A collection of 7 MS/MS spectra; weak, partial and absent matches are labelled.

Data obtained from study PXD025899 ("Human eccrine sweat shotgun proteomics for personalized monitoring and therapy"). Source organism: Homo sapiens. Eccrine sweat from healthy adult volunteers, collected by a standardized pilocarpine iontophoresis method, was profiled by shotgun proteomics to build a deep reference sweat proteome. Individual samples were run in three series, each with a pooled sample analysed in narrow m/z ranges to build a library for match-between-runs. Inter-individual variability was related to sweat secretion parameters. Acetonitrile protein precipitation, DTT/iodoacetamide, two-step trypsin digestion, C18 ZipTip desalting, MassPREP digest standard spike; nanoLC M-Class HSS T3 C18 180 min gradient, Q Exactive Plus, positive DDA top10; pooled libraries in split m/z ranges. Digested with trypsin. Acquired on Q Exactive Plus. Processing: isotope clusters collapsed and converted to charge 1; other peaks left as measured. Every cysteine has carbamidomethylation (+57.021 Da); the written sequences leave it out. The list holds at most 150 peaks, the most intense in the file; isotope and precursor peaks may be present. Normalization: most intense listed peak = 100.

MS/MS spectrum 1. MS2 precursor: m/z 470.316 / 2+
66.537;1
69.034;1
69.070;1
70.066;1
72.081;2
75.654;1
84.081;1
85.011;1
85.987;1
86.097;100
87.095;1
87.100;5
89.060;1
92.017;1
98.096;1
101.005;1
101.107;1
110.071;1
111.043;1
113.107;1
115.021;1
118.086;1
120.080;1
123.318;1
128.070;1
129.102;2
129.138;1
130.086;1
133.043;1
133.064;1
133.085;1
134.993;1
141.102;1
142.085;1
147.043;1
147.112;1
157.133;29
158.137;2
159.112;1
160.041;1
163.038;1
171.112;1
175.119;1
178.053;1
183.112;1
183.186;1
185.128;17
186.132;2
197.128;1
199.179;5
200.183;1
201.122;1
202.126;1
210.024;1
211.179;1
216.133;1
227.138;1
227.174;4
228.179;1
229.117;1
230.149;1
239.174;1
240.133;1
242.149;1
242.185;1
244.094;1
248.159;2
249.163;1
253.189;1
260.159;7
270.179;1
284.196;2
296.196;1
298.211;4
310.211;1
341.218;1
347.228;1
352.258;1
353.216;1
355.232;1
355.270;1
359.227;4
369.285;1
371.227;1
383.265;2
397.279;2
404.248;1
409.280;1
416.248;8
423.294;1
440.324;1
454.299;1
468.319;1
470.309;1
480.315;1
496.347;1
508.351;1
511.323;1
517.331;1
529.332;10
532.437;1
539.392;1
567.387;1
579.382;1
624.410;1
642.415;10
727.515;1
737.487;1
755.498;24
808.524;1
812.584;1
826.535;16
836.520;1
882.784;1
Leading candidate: LLAVAAGVLL
Confidence: 0.55
Lower-ranked matches: nothing close
Fragment matches: 72.08 imm. V, 86.10 imm. L/I, 87.10 imm. L/I M+1, 157.13 int. LA-28, 158.14 int. LA-28 M+1, 171.11 int. AV, 185.13 int. LA, 186.13 int. LA M+1, 199.18 a2, 200.18 a2 M+1, 227.17 b2, 228.18 b2 M+1, 242.15 int. AVA, 270.18 int. GVL, 284.20 int. LAV, 298.21 b3, 341.22 int. AGVL, 355.23 int. LAVA, 369.29 a4, 383.27 y4-18, 397.28 b4, 440.32 a5, 468.32 b5, 642.42 y7, 808.52 b9, 826.54 y9

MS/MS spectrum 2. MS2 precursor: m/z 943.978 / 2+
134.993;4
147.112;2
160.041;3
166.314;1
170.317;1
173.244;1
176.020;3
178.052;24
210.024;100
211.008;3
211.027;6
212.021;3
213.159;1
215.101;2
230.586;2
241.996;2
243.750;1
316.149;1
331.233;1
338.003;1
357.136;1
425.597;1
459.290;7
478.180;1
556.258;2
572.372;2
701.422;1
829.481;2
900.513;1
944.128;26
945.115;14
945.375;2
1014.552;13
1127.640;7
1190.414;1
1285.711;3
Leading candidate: VDTDGNGTINAQELGAALK
Confidence: 0.99
Lower-ranked matches: nothing close
Share of listed intensity explained: 17%
Protein match: Calmodulin-like protein 5 (CALML5, Q9NZT1)
Position in protein: 20-38
Specificity: one end was not made by the enzyme
Fragment matches: 147.11 y1, 215.10 b2, 316.15 b3, 331.23 y3, 459.29 y5, 572.37 y6, 701.42 y7, 829.48 y8, 900.51 y9, 1014.55 y10, 1127.64 y11, 1285.71 y13

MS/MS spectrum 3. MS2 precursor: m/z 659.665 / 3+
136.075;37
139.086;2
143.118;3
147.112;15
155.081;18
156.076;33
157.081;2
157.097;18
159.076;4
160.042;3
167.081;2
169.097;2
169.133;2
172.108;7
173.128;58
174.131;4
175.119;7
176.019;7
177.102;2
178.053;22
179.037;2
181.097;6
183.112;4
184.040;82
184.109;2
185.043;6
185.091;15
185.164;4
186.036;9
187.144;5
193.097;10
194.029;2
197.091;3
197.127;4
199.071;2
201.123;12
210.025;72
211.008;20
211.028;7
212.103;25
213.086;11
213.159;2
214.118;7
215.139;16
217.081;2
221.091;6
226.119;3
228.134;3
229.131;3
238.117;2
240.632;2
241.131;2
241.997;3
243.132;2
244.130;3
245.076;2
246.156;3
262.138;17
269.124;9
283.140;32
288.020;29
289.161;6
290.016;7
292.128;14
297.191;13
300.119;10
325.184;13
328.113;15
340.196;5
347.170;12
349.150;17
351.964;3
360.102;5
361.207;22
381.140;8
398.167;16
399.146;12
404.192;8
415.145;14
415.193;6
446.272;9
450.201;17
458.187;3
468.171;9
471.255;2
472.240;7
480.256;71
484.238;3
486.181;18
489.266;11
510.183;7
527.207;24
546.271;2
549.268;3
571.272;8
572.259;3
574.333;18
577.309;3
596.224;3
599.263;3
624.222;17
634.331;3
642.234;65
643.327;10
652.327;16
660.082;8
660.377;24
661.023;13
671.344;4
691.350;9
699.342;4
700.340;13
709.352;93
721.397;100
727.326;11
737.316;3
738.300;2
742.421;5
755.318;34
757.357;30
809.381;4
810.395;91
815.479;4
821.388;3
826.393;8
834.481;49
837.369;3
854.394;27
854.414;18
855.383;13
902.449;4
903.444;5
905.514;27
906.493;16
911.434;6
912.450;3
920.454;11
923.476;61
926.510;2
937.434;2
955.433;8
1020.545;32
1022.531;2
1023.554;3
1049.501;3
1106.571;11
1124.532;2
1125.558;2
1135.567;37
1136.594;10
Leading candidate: SLPGQN[+0.9840]EDLVLTGYQVDK
Confidence: 0.55
Lower-ranked matches: SLPGQ[+0.9840]NEDLVLTGYQVDK [0.40]
Same sequence; the site is what is uncertain.
Protein match: Cystatin-A (CSTA, P01040)
Position in protein: 72-89
Fragment matches for the leading candidate: 136.08 imm. Y, 147.11 y1, 173.13 a2, 174.13 a2 M+1, 183.11 b2-18, 201.12 b2, 244.13 y2-18, 262.14 y2, 283.14 int. PGQ, 349.15 int. GYQ, 360.10 int. N[+0.9840]ED, 361.21 y3, 398.17 int. PGQN[+0.9840], 471.26 y4-18, 472.24 y4-17, 489.27 y4, 527.21 int. PGQN[+0.9840]E, 642.23 int. PGQN[+0.9840]ED, 652.33 y5, 709.35 y6, 727.33 b7, 810.40 y7, 923.48 y8, 955.43 b9

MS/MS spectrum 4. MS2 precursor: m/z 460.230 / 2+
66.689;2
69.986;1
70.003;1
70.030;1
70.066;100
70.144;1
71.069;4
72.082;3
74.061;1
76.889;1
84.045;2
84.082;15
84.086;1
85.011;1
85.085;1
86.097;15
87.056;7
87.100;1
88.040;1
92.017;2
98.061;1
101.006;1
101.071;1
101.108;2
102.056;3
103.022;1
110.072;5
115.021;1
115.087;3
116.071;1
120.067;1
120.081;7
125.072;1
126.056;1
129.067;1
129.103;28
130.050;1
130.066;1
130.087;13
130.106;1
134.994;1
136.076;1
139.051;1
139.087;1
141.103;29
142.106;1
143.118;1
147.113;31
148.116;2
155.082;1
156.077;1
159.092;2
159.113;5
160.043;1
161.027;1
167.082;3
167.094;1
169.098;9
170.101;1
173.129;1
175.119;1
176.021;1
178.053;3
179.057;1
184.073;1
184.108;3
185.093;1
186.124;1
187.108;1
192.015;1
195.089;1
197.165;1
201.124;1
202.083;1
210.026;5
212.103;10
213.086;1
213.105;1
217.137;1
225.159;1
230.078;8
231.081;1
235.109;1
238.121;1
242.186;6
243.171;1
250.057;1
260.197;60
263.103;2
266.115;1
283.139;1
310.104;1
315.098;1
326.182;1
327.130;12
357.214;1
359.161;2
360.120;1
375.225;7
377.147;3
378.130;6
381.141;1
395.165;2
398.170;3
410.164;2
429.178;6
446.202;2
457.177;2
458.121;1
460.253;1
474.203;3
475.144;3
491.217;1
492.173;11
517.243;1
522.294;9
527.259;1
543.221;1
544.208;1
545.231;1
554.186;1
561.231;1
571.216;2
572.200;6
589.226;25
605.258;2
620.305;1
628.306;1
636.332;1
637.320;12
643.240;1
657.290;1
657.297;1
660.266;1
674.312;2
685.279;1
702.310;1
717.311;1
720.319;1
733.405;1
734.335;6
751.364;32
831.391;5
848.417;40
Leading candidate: APNDFN[+0.9840]LK
Confidence: 0.99
Lower-ranked matches: nothing close
Share of listed intensity explained: 84%
Fragment matches: 70.07 imm. P, 71.07 imm. P M+1, 84.08 imm. K-17, 85.09 imm. K-17 M+1, 86.10 imm. L/I, 87.06 imm. N, 87.10 imm. L/I M+1, 88.04 imm. D, 101.11 imm. K, 120.08 imm. F, 129.10 y1-18, 130.09 y1-17, 141.10 a2, 142.11 a2 M+1, 147.11 y1, 148.12 y1 M+1, 169.10 b2, 170.10 b2 M+1, 184.11 int. PN-28, 202.08 int. ND-28, 212.10 int. PN, 213.11 int. PN M+1, 230.08 int. ND, 231.08 int. ND M+1, 235.11 int. DF-28, 242.19 y2-18, 243.17 y2-17, 260.20 y2, 263.10 int. DF, 266.12 b3-17, 283.14 b3, 327.13 int. PND, 357.21 y3-18, 375.23 y3, 377.15 int. NDF, 378.13 int. DFN[+0.9840], 381.14 b4-17, 398.17 b4, 474.20 int. PNDF, 491.22 int. DFN[+0.9840]L, 492.17 int. NDFN[+0.9840], 522.29 y4, 589.23 int. PNDFN[+0.9840], 637.32 y5, 643.24 b6-17, 660.27 b6, 702.31 int. PNDFN[+0.9840]L, 734.34 y6-17, 751.36 y6, 831.39 y7-17, 848.42 y7

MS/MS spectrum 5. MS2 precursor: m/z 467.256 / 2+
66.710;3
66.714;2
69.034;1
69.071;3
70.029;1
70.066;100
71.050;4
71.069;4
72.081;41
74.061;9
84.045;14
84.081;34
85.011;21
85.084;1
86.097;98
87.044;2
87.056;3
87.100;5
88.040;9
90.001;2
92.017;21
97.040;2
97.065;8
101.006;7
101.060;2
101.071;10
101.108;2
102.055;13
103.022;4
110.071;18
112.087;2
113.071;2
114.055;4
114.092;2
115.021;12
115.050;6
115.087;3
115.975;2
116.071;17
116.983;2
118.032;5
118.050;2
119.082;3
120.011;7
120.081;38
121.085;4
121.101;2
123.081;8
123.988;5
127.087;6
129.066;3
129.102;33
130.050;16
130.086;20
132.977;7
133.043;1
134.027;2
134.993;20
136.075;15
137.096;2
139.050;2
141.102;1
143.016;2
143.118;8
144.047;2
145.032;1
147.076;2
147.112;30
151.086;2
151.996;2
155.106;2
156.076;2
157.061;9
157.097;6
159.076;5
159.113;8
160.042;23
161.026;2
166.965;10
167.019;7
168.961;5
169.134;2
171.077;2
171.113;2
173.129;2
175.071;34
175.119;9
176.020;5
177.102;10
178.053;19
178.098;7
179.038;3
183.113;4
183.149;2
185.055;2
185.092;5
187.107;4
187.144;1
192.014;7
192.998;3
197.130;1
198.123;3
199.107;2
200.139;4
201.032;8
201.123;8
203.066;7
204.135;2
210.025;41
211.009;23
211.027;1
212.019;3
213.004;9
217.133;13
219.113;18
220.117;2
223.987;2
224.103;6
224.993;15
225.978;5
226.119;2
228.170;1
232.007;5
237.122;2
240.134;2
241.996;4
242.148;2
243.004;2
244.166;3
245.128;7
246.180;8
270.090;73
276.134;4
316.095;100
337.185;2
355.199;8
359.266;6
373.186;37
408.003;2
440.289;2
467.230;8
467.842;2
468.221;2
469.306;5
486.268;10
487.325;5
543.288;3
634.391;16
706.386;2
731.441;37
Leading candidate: DSPFQIVK
Confidence: 0.85
Lower-ranked matches: nothing close
Share of listed intensity explained: 41%
Protein match: Arginase-1 (ARG1, P05089)
Position in protein: 61-68
Specificity: one end was not made by the enzyme
Fragment matches: 70.07 imm. P, 71.07 imm. P M+1, 72.08 imm. V, 84.05 imm. Q-17, 84.08 imm. K-17, 85.08 imm. K-17 M+1, 86.10 imm. L/I, 87.10 imm. L/I M+1, 88.04 a1, 101.07 imm. Q, 101.11 imm. K, 120.08 imm. F, 121.09 imm. F M+1, 129.10 y1-18, 130.09 y1-17, 147.11 y1, 175.07 a2, 185.06 b2-18, 203.07 b2, 228.17 y2-18, 244.17 y4(2+), 246.18 y2, 359.27 y3, 373.19 int. PFQ, 486.27 int. PFQI, 487.33 y4, 634.39 y5, 731.44 y6

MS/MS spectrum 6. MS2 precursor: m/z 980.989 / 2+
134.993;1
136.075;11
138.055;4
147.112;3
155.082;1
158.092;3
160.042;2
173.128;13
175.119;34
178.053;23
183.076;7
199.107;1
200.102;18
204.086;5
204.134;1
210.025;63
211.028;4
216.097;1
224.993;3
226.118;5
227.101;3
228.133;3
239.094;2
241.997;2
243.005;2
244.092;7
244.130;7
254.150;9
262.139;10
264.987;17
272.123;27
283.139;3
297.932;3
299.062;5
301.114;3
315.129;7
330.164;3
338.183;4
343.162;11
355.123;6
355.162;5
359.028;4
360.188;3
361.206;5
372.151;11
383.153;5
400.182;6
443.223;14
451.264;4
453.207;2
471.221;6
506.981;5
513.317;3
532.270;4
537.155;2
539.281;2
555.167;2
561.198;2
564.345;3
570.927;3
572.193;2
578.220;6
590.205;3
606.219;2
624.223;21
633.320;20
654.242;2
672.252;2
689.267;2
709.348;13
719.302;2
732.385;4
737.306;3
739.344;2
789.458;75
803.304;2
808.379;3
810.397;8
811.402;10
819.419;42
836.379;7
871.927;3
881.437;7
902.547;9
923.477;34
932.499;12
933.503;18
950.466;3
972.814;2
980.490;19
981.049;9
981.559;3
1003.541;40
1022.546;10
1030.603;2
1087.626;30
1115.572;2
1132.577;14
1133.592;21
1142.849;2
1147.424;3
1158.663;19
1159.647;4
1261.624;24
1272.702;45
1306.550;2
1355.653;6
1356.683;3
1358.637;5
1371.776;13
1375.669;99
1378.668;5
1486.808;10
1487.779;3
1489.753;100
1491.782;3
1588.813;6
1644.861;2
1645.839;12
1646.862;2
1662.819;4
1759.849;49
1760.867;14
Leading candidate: SNN[+0.9840]GTDVNAGQIPQLLYR
Confidence: 0.75
Lower-ranked matches: SN[+0.9840]NGTDVNAGQIPQLLYR [0.20]
Same sequence; the site is what is uncertain.
Protein match: E3 ubiquitin-protein ligase MYCBP2 (MYCBP2, O75592)
Position in protein: 1368-1385
Fragment matches for the leading candidate: 136.08 imm. Y, 158.09 y1-17, 175.12 y1, 338.18 y2, 400.18 int. DVNA, 451.26 y3, 564.35 y4, 572.19 b6-18, 590.21 b6, 672.25 b7-17, 689.27 b7, 789.46 y6, 803.30 b8, 871.93 y16-17(2+), 902.55 y7, 1030.60 y8, 1087.63 y9, 1158.66 y10, 1272.70 y11, 1371.78 y12, 1486.81 y13, 1644.86 y15

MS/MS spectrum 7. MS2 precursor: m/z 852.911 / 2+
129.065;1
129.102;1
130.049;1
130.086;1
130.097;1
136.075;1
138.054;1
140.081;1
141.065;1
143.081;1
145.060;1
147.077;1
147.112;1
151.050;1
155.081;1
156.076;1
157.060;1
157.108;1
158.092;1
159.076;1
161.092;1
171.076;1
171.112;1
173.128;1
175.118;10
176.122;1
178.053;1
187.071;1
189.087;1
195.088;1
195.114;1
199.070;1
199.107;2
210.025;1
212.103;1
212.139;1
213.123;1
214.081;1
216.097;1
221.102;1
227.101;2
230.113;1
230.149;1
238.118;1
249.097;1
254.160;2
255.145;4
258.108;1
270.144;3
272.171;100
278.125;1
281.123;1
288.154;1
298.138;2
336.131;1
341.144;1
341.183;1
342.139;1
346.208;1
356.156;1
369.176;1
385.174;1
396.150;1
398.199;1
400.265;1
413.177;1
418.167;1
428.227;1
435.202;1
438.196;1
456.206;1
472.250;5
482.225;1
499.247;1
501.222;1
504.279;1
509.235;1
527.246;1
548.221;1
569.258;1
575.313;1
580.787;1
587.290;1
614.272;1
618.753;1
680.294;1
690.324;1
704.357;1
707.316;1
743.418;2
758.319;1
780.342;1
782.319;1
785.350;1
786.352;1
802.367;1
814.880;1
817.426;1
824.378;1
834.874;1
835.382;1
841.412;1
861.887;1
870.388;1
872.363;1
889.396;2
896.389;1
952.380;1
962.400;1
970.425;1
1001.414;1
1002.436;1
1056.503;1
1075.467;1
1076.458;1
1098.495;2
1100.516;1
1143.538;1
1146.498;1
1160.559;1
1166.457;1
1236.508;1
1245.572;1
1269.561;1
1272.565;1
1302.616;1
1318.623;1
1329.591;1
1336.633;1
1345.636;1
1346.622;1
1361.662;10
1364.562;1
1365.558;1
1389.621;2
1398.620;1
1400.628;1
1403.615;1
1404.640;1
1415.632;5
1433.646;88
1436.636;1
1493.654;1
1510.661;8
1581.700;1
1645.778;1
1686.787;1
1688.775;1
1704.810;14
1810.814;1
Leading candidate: STVAGESGSADTVRDPR
Confidence: 0.90
Lower-ranked matches: nothing close
Share of listed intensity explained: 80%
Specificity: one end was not made by the enzyme
Fragment matches: 129.07 int. AG, 141.07 int. SA-18, 145.06 int. SG, 157.11 y1-18, 158.09 y1-17, 159.08 int. SA, 161.09 a2, 171.08 b2-18, 171.11 int. VA, 175.12 y1, 176.12 y1 M+1, 187.07 int. GE, 189.09 b2, 216.10 int. GSA, 254.16 y2-18, 255.15 y2-17, 258.11 int. AGE, 270.14 b3-18, 272.17 y2, 288.15 b3, 341.18 b4-18, 398.20 b5-18, 472.25 int. DTVR, 527.25 b6-18, 580.79 y11(2+), 614.27 b7-18, 743.42 y6, 841.41 y7-17, 962.40 b11, 1056.50 y10-17, 1143.54 y11-17, 1160.56 y11, 1318.62 b14, 1329.59 y13-17, 1346.62 y13, 1400.63 y14-17, 1415.63 b15-18, 1433.65 b15, 1704.81 prec